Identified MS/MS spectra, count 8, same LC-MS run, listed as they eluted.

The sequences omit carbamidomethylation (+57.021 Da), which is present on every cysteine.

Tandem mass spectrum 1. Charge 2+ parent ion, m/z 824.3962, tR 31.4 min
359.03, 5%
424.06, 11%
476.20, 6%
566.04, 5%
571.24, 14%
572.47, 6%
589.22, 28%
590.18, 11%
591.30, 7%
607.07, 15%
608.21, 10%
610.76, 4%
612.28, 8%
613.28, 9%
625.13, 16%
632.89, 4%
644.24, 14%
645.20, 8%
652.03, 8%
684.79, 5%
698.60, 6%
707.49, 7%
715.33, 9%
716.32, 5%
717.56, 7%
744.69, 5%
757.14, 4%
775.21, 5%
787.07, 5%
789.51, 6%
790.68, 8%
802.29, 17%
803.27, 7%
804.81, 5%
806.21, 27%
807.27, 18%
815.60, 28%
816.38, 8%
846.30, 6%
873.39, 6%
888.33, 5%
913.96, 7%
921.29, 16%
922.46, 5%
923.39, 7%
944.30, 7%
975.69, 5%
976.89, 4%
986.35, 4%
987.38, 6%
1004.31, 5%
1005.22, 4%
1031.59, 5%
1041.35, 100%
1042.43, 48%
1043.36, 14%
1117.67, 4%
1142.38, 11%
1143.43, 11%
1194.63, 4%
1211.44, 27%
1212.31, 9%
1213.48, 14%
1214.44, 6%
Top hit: FSAEATPAASAPAAEEK (99%)
PTMs: none; Elemental formula: C71H110N18O27; Calculated monoisotopic mass: 1646.7788 Da; Precursor mass error: -0.6 ppm
Fragment assignments: 476.20 [y4], 589.22 [b6-H2O], 590.18 [b6-H2O isotope], 607.07 [b6], 644.24 [y6], 715.33 [y7], 716.32 [y7 isotope], 757.14 [b8-H2O], 775.21 [b8], 802.29 [y8], 803.27 [y8 isotope], 815.60 [precursor-H2O++], 846.30 [b9], 873.39 [y9], 944.30 [y10], 986.35 [b11-H2O], 1004.31 [b11], 1041.35 [y11], 1042.43 [y11 isotope], 1142.38 [y12], 1213.48 [y13], 1214.44 [y13 isotope]

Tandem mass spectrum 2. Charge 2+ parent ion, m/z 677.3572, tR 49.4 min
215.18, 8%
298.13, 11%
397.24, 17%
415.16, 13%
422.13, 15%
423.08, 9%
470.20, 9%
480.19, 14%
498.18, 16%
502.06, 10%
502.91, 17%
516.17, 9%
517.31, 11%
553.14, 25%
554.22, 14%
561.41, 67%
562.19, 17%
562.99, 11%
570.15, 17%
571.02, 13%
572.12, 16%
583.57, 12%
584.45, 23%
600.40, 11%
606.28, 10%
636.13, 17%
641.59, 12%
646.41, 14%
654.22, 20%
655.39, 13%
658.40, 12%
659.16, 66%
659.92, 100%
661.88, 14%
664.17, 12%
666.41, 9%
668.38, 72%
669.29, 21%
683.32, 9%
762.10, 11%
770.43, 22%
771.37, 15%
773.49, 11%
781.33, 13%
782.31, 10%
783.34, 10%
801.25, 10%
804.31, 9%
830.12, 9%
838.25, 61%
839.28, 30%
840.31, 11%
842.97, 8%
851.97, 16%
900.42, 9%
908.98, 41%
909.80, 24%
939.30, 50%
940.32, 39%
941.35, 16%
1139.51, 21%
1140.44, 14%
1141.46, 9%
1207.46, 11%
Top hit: ITTVTGVEMFQK (99%)
PTMs: none; Elemental formula: C60H100N14O19S; Calculated monoisotopic mass: 1352.7010 Da; Precursor mass error: -0.8 ppm
Fragment assignments: 215.18 [b2], 298.13 [b3-H2O], 397.24 [b4-H2O], 415.16 [b4], 422.13 [y3], 470.20 [y8++], 498.18 [b5-H2O], 516.17 [b5], 553.14 [y4], 561.41 [y10-H2O++], 570.15 [y10++], 654.22 [b7-H2O], 664.17 [y5-H2O], 668.38 [precursor-H2O++], 781.33 [y6], 801.25 [b8], 838.25 [y7], 839.28 [y7 isotope], 939.30 [y8], 1139.51 [y10], 1140.44 [y10 isotope], 1207.46 [b11]

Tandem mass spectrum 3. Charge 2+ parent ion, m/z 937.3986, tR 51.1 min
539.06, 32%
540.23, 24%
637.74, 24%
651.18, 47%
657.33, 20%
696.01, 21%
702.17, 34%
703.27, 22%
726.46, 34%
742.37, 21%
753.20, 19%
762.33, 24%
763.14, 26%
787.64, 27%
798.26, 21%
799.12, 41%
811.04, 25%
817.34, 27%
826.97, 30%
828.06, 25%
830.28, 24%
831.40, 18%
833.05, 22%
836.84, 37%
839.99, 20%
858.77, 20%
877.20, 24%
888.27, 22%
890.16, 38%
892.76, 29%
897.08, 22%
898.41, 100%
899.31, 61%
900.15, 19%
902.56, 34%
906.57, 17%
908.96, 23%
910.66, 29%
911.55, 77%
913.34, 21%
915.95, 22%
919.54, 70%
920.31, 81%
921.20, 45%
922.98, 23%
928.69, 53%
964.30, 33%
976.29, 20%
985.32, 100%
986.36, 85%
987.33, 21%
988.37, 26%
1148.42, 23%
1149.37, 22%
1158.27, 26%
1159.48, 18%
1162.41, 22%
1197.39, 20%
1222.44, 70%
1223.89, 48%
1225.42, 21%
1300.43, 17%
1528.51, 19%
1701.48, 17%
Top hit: FAESCMYSPVYSNYR (90%)
PTMs: only the fixed ones; Elemental formula: C83H116N20O26S2; Calculated monoisotopic mass: 1872.7811 Da; Precursor mass error: +0.8 ppm
Fragment assignments: 539.06 [y4], 702.17 [y5], 898.41 [y7], 899.31 [y7 isotope], 928.69 [precursor-H2O++], 976.29 [b8], 985.32 [y8], 1148.42 [y9]

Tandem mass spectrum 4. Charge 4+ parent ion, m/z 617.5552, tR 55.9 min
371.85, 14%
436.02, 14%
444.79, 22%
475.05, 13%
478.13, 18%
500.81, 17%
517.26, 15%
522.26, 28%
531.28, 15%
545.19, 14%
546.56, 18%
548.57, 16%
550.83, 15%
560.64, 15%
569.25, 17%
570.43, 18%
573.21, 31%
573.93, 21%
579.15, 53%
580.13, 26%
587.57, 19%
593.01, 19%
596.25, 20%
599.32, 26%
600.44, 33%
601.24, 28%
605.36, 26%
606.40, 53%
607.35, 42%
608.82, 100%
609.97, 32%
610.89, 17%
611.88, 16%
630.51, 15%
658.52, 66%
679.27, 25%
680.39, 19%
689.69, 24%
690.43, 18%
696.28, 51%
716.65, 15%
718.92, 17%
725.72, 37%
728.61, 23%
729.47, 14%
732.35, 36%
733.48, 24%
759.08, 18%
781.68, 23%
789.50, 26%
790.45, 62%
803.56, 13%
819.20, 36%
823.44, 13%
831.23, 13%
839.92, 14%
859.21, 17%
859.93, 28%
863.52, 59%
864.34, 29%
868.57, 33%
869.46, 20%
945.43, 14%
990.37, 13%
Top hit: KYEPTIGVEVHPLDFYTNCGK (90%)
PTMs: only the fixed ones; Elemental formula: C112H167N27O34S; Calculated monoisotopic mass: 2466.1889 Da; Precursor mass error: +1.1 ppm
Fragment assignments: 478.13 [y4], 579.15 [y5], 580.13 [y5 isotope], 725.72 [y12++], 732.35 [b6 or b13++], 789.50 [b7], 790.45 [y13++], 839.92 [y14++], 863.52 [b15++], 868.57 [y15++]

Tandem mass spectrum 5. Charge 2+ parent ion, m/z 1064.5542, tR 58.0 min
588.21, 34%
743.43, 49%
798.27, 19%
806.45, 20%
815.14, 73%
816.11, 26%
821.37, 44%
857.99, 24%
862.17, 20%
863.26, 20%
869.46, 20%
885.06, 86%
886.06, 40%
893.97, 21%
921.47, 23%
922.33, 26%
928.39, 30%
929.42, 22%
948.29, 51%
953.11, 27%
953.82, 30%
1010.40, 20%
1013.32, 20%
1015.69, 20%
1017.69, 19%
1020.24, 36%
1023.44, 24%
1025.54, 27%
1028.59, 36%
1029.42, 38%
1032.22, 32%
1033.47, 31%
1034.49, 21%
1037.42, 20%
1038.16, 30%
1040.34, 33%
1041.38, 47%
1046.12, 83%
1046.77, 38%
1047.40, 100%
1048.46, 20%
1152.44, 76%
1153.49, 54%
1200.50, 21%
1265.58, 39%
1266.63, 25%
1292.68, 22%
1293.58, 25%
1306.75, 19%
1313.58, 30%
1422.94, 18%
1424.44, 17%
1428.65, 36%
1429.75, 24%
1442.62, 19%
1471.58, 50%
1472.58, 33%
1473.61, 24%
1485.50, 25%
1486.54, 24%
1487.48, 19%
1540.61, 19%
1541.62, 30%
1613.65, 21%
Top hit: GLDVDSLYISHIQVNQAQK (90%)
PTMs: none; Elemental formula: C93H150N26O31; Calculated monoisotopic mass: 2127.0960 Da; Precursor mass error: -1.0 ppm
Fragment assignments: 588.21 [y5], 798.27 [y7-NH3], 815.14 [y14++ or y7], 863.26 [b8], 928.39 [y8], 929.42 [y8 isotope], 1152.44 [y10], 1153.49 [y10 isotope], 1200.50 [b11], 1265.58 [y11], 1266.63 [y11 isotope], 1313.58 [b12], 1428.65 [y12], 1429.75 [y12 isotope], 1540.61 [b14], 1541.62 [y13]

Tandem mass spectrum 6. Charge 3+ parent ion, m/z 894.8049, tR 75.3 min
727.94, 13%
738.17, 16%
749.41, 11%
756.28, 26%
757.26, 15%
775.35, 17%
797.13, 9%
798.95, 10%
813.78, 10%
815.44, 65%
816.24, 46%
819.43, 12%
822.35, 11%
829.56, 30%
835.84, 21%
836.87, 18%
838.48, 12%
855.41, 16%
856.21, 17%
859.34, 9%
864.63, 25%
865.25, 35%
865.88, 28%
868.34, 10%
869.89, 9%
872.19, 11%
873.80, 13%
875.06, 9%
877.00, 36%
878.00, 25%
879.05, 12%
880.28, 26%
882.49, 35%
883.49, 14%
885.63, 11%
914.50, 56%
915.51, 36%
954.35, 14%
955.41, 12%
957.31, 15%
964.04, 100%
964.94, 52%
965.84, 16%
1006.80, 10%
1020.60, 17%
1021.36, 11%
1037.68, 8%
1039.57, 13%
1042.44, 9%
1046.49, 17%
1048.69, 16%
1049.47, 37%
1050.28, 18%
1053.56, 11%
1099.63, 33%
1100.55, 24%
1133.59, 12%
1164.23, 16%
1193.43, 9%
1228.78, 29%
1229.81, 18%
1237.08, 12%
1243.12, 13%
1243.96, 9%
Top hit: LLEETGIVVVPGSGFGQVPGTWHFR (90%)
PTMs: none; Elemental formula: C125H188N32O34; Calculated monoisotopic mass: 2681.3966 Da; Precursor mass error: -1.4 ppm
Fragment assignments: 756.28 [b7], 757.26 [b7 isotope], 815.44 [y15++], 855.41 [b8], 865.25 [y16++], 914.50 [y17++], 964.04 [y18++], 1020.60 [y19++], 1049.47 [y20++], 1053.56 [b10], 1099.63 [y21++], 1164.23 [y22++], 1228.78 [y23++]

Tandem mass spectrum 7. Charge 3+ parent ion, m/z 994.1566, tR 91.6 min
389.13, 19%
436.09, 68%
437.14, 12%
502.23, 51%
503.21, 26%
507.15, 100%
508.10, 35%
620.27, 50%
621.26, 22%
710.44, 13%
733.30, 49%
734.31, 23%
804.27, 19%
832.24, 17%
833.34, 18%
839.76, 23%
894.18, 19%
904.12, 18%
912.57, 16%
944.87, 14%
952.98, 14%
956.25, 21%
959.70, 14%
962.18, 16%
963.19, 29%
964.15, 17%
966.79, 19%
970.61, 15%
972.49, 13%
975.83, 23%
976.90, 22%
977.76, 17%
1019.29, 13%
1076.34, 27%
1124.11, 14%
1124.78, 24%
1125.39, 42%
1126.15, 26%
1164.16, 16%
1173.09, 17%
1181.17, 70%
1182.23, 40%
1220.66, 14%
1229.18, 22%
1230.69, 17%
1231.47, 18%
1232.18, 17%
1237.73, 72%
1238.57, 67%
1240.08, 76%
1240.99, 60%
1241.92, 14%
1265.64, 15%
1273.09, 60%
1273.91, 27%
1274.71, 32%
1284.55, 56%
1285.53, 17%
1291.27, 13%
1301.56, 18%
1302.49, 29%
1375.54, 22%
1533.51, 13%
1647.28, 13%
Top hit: IAAFVPNDGCLNFIEENDEVLIAGFGR (90%)
PTMs: only the fixed ones; Elemental formula: C133H202N34O42S; Calculated monoisotopic mass: 2979.4437 Da; Precursor mass error: +1.4 ppm
Fragment assignments: 436.09 [y4], 437.14 [y4 isotope], 502.23 [b5], 507.15 [y5], 508.10 [y5 isotope], 620.27 [y6], 621.26 [y6 isotope], 710.44 [b13++], 733.30 [y7], 734.31 [y7 isotope], 952.98 [b17++], 1076.34 [y10], 1125.39 [y20-H2O++], 1181.17 [b21++], 1237.73 [b22++], 1240.08 [y22++], 1273.09 [b23++], 1301.56 [b24++ or y12-H2O], 1302.49 [y12-NH3], 1375.54 [b25++]

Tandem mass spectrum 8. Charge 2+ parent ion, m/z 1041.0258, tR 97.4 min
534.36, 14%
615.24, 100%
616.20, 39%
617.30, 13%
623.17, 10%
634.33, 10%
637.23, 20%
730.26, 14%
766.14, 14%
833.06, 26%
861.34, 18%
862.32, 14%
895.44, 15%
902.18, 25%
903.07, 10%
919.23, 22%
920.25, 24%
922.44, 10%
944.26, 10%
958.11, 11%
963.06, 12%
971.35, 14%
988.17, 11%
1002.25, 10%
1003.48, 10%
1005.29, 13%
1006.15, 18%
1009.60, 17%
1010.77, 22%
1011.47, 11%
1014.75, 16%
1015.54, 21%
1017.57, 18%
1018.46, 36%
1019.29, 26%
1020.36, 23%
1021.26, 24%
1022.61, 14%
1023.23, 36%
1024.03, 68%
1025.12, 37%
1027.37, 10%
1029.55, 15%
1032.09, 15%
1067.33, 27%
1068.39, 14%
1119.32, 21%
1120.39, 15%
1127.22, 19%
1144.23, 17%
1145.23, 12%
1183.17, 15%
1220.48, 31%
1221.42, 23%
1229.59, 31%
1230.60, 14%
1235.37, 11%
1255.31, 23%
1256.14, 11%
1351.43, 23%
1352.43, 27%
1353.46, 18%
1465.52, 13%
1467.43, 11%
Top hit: FGIVEALMTTVHSM(ox)TATQK (90%)
PTMs: oxidation on M14; Elemental formula: C90H149N23O29S2; Calculated monoisotopic mass: 2080.0333 Da; Precursor mass error: +1.8 ppm
Fragment assignments: 730.26 [b7], 861.34 [b8], 902.18 [y8-NH3], 903.07 [y8-NH3 isotope], 919.23 [y8], 944.26 [b9-H2O], 1018.46 [y9], 1019.29 [y9 isotope], 1032.09 [precursor-H2O++], 1119.32 [y10], 1120.39 [y10 isotope], 1220.48 [y11], 1221.42 [y11 isotope], 1351.43 [y12]

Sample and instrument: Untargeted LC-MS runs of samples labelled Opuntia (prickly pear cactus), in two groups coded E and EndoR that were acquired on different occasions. Protease: trypsin. Method used for fragmentation: CID. Fragments were measured at unit resolution, so match them within 0.5 m/z.